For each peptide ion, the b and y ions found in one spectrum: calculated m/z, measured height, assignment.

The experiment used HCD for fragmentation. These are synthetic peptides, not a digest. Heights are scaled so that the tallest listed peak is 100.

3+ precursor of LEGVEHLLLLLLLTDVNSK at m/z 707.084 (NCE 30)
147.1128 8 y1
502.7924 16 b9^2
559.3344 12 b10^2
562.2831 16 y5
663.3308 84 y6
776.4149 94 y7
778.4094 18 b7
889.4989 50 y8
891.4935 43 b8
1002.5830 13 y9
1004.5775 93 b9
1117.6616 100 b10
1230.7456 40 b11

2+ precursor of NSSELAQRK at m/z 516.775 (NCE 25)
147.1128 16 y1
202.0822 77 b2
289.1143 8 b3
303.2139 13 y2
308.2005 4 y5^2
372.7218 5 y6^2
416.2378 84 y7^2
418.1569 29 b4
431.2725 28 y3
443.7225 8 b8^2
459.7538 100 y8^2
502.3096 76 y4
531.2409 12 b5
602.2780 5 b6
615.3937 68 y5
744.4363 52 y6
831.4683 82 y7
886.4377 13 b8
918.5003 5 y8

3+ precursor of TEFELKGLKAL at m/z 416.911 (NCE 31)
132.1019 100 y1
203.1390 62 y2
231.0975 65 b2
331.2340 78 y3
501.3395 67 y5
509.8184 64 y9^2
629.4344 66 y6
742.5186 43 y7

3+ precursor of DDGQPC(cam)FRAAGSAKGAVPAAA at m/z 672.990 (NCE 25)
161.0921 15 y2
231.0612 11 b2
288.0826 4 b3
329.1819 20 y4
416.1412 14 b4
499.2875 2 y6
672.8727 100 y15^2
795.3599 3 b16^2
801.4145 56 y17^2
844.8941 14 b17^2
893.9545 6 y19^2
928.9390 26 b19^2
964.4576 3 b20^2

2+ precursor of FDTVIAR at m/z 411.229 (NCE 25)
175.1190 8 y1
246.1561 11 y2
263.1026 35 b2
359.2401 48 y3
364.1503 7 b3
458.3085 29 y4
559.3562 100 y5
674.3832 47 y6

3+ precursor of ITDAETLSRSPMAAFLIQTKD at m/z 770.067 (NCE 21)
134.0448 8 y1
215.1390 55 b2
363.1874 20 y3
401.2031 17 b4
491.2460 24 y4
537.7749 38 b10^2
604.3301 58 y5
617.8287 20 y11^2
631.2933 20 b6
651.8215 30 b12^2
661.3447 21 y12^2
687.3401 33 b13^2
722.8586 73 b14^2
739.3952 37 y13^2
782.9113 46 y14^2
796.3929 29 b15^2
839.4532 26 y15^2
852.9349 33 b16^2
864.4825 37 y7
889.9771 37 y16^2
909.4769 26 b17^2
935.5197 32 y8
954.4984 43 y17^2
973.5062 31 b18^2
990.0170 32 y18^2
1006.5568 17 y9
1024.0300 18 b19^2
1047.5304 100 y19^2
1074.5426 19 b10
1098.0543 28 y20^2
1234.6500 15 y11

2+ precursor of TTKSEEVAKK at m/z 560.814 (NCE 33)
147.1128 51 y1
203.1026 13 b2
275.2078 22 y2
346.2449 9 y3
445.3133 15 y4
459.7664 53 y8^2
510.2902 24 y9^2
574.3559 12 y5
703.3985 16 y6
790.4305 100 y7
846.4203 19 b8
918.5255 49 y8
974.5153 11 b9

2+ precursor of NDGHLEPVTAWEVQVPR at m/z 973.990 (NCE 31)
175.1190 2 y1
230.0771 2 b2
272.1717 13 y2
287.0986 1 b3
371.2401 3 y3
424.1575 51 b4
499.2987 4 y4
537.2416 36 b5
598.3671 10 y5
610.7884 1 b11^2
641.3511 1 y11^2
666.2842 47 b6
675.3097 1 b12^2
727.4097 4 y6
763.3369 2 b7
830.9439 4 y14^2
859.4547 3 y15^2
862.4053 3 b8
913.4890 9 y7
916.9681 1 y16^2
963.4531 1 b9
984.5261 8 y8
1034.4901 2 b10
1085.5739 12 y9
1184.6422 4 y10
1220.5695 1 b11
1281.6949 100 y11
1349.6121 1 b12
1410.7375 34 y12
1448.6804 1 b13
1523.8217 19 y13
1576.7390 1 b14
1660.8806 1 y14
1675.8075 1 b15

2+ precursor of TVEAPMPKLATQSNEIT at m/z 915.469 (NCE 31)
120.0655 7 y1
201.1234 92 b2
233.1496 13 y2
330.1660 100 b3
401.2031 49 b4
498.2558 9 b5
629.2963 8 b6
799.3981 36 b15^2
967.5281 12 b9
1038.5652 17 b10
1139.6129 14 b11
1201.6423 15 y11
1267.6715 11 b12
1429.7356 21 y13
1597.7891 9 b15

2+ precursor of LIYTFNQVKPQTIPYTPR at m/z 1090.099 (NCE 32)
227.1754 14 b2
272.1717 8 y2
633.3355 51 y5
746.4196 6 y6
771.4254 9 y13^2
847.4672 6 y7
1072.5786 100 y9
1200.6736 48 y10
1299.7419 14 y11
1427.8005 10 y12
1541.8435 12 y13

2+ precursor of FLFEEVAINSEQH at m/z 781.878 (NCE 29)
156.0768 21 y1
261.1598 91 b2
284.1353 15 y2
408.2282 20 b3
413.1779 10 y3
449.2249 1 y8^2
500.2100 25 y4
513.7462 1 y9^2
537.2708 14 b4
614.2529 71 y5
651.8017 4 y11^2
666.3134 17 b5
727.3369 55 y6
765.3818 9 b6
798.3741 100 y7
836.4189 11 b7
897.4424 52 y8
949.5029 4 b8
1026.4851 40 y9
1155.5277 32 y10
1302.5961 38 y11
1415.6802 1 y12

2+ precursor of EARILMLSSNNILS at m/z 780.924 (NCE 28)
106.0499 1 y1
219.1339 20 y2
357.1881 3 b3
414.2440 1 b7^2
457.7600 3 b8^2
470.2722 4 b4
501.2761 1 b9^2
558.2975 9 b10^2
583.3562 17 b5
615.3190 100 b11^2
671.8610 82 b12^2
714.3967 21 b6
728.4030 4 b13^2
734.3679 2 y7
827.4808 40 b7
914.5128 17 b8
978.4924 1 y9
1001.5448 7 b9
1115.5878 13 b10
1229.6307 42 b11
1342.7147 23 b12

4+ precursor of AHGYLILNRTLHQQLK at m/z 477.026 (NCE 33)
147.1128 34 y1
209.1033 64 b2
260.1969 13 y2
266.1248 18 b3
327.1901 9 y5^2
388.2554 6 y3
417.5825 4 y10^3
429.1881 25 b4
455.2771 7 y11^3
492.9718 6 y12^3
506.6160 4 b13^3
512.3065 3 y8^2
516.3140 16 y4
542.2722 42 b5
549.3022 8 b14^3
569.3280 35 y9^2
570.3196 18 b10^2
612.0197 8 y15^3
625.8701 100 y10^2
626.8617 31 b11^2
653.3729 10 y5
682.4120 44 y11^2
695.3911 5 b12^2
738.9541 30 y12^2